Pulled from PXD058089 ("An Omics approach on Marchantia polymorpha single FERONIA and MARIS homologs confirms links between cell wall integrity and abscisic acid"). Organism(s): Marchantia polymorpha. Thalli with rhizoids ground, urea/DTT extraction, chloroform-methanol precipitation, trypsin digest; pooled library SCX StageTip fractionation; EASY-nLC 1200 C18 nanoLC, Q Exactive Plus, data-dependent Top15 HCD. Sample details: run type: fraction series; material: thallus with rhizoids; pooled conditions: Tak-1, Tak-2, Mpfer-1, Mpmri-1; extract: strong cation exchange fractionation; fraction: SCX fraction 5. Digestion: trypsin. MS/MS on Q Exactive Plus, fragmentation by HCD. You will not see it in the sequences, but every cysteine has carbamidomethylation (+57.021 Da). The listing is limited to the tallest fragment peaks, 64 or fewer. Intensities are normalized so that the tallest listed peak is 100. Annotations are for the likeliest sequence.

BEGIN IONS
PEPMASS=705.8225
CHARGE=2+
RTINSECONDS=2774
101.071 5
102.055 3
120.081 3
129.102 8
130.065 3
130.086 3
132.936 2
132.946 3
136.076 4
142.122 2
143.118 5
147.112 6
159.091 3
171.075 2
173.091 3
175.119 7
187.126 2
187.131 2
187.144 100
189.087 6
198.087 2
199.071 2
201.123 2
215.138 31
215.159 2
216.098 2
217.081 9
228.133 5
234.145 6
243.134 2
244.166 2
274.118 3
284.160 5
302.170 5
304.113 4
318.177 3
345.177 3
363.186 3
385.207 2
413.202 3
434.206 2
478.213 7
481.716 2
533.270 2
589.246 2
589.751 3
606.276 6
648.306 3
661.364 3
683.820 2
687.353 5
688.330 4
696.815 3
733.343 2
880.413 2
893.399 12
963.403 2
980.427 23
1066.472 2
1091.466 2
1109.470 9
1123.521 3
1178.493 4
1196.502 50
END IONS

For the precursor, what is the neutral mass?
The value is 1409.630 Da, the product of (m/z − 1.00728) and 2.

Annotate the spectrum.
101.071: Q immonium
102.055: E immonium
129.102: y1-H2O
130.086: y1-NH3
147.112: y1
159.091: W immonium
187.144: a2
189.087: internal SE-CO
199.071: internal SE-H2O
201.123: internal LS
215.138: b2
217.081: internal SE
234.145: y2
274.118: internal SW
284.160: b3-H2O
302.170: b3
304.113: internal SES
345.177: y3-H2O
363.186: y3
413.202: b4-H2O
478.213: y4
481.716: y8-H2O++
589.246: y5-NH3
589.751: y10-H2O++
606.276: y5
696.815: precursor-H2O++
893.399: y7
963.403: y8-NH3
980.427: y8
1091.466: y9-H2O
1109.470: y9
1178.493: y10-H2O
1196.502: y10

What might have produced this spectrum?
TLSESWTQDESK
How sure: 0.99

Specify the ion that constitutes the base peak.
m/z 187.144 is identified as a2, representing the first 2 residues (TL), charge 1+, minus CO.

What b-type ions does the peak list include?
b2 and b3.

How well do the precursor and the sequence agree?
The m/z calculates to 705.8228, so the error is -0.4 ppm.

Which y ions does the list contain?
y1, y2, y3, y4, y5, y7, y8, y9 and y10.